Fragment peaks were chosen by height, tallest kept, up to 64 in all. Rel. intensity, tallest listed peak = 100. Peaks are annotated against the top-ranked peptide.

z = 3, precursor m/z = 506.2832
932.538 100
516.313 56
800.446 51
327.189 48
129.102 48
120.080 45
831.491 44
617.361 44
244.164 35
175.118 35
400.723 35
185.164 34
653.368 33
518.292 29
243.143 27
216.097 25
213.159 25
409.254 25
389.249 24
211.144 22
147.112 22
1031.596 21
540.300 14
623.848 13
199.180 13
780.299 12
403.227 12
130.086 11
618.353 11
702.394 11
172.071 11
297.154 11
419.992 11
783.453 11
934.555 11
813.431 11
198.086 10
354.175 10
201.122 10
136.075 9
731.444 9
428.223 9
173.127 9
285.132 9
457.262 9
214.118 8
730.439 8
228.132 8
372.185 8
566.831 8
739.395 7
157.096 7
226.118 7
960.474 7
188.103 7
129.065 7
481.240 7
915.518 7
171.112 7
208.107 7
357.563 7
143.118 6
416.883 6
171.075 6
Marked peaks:
- y_1, 147.11
- y_3, 389.25
- y_4, 518.29
- y_5, 617.36
- y_6, 730.44
- y_7, 831.49
- y_8, 932.54
- y_9, 1031.60
- y_9++, 516.31
- y_10++, 566.83
- y_11++, 623.85
- b_2, 172.07
- y_1-H2O, 129.10
- y_1-NH3, 130.09
- y_8-NH3, 915.52
- a_3, 243.14
- int(ENK-H2O), 354.18
- int(ENK), 372.19
Interpretation: [Carbamyl]-AGVNTVTTLVENKK
Reliability: 90%
Molecular formula: C64H113N19O23
Mass error: +1.4 ppm
Intensity explained: 41%
Backbone bonds with an ion: 11 of 13
Taxon: Homo sapiens
Neutral mass: 1515.828 Da
Order taken from the database: A1-G2, N12-K13

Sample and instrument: Taxonomy: Homo sapiens. Recorded for this sample: run type: fraction series; strain: HEK293; material: cells; dose: 1 mg peptide; fraction: 04. Protease used: trypsin. The method of fragmentation was HCD.